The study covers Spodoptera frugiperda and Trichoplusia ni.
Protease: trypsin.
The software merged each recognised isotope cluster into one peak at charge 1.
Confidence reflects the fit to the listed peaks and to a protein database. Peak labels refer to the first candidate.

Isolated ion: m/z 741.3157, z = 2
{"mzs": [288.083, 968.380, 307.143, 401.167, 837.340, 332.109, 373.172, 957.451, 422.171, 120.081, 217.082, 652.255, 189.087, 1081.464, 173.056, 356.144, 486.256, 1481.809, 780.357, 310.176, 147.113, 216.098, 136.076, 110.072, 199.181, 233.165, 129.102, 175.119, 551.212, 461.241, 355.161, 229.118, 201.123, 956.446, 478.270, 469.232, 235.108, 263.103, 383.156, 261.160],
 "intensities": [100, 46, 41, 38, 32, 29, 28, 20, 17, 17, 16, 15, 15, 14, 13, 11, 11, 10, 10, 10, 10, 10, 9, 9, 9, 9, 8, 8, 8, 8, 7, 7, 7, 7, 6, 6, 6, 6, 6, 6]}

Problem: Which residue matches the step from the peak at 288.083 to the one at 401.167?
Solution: The gap comes to 113.084. The residue that fits is leucine or isoleucine (L/I), residue mass 113.084.

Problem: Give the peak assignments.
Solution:
147.113	y1 +K
307.143	y2 +C[Carbamidomethyl]
422.171	y3 +D
551.212	y4 +E
652.255	y5 +T
837.340	y7 +GQ
968.380	y8 +M
1081.464	y9 +I
173.056	b2 +N[Deamidated]G
288.083	b3 +D
401.167	b4 +L
129.102	y1-H2O
383.156	b4-H2O
373.172	a4
201.123	int DL-CO
229.118	int DL

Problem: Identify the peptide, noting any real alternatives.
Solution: N[Deamidated]GDLIMGQTEDC[Carbamidomethyl]K (0.98)

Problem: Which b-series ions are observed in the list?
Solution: b2, b3 and b4.

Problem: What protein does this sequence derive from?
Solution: SFRICE_004798 (SFRICE_004798, A0A2H1V3W4, Spodoptera frugiperda), residues 111 to 123; the same sequence is also encoded elsewhere (other genes: 1).

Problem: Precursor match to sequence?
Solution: Error in ppm: -0.4 (calculated m/z 741.3160).

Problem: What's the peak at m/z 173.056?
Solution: Assignment for m/z 173.056: b2, i.e. the first 2 residues (NG), charge 1+.